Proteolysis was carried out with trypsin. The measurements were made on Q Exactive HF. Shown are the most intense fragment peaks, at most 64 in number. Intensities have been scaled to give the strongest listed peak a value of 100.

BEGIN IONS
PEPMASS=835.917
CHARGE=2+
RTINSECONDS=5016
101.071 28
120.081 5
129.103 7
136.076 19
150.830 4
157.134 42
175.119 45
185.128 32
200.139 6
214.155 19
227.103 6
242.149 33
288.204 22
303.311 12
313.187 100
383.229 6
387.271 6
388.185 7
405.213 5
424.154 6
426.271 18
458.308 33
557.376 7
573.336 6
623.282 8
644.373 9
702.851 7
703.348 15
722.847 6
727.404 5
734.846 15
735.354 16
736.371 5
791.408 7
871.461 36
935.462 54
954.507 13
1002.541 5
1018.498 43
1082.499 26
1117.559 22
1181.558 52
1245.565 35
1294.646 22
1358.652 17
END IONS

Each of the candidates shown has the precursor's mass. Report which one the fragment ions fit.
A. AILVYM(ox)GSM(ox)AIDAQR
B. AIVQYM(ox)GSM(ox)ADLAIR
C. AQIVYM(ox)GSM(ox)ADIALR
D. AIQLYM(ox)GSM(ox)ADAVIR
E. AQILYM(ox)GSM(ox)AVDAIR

Candidate D. Counting the matched b and y ions gives 2 for A, 3 for B, 5 for C, 16 for D and 13 for E.

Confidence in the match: confident, 99%
Ions assigned:
b_3 313.187
y_9 935.462
y_11-CH4SO 1181.558
y_1 175.119
y_10-CH4SO 1018.498
a_2 157.134
y_9-CH4SO 871.461
y_11 1245.565
y_4 458.308
int(IQ) 242.149
b_2 185.128
immonium Q 101.071
y_10 1082.499
y_2 288.204
y_12-CH4SO 1294.646
immonium Y 136.076
int(IQ-CO) 214.155
b_4 426.271
y_12 1358.652
y_13-H2O^2+ iso1 735.354
y_13-H2O^2+ 734.846
y_6 644.373
y_11^2+ 623.282
y_7 791.408
y_3 387.271
y_5 573.336
int(QLY) 405.213
b_6 736.371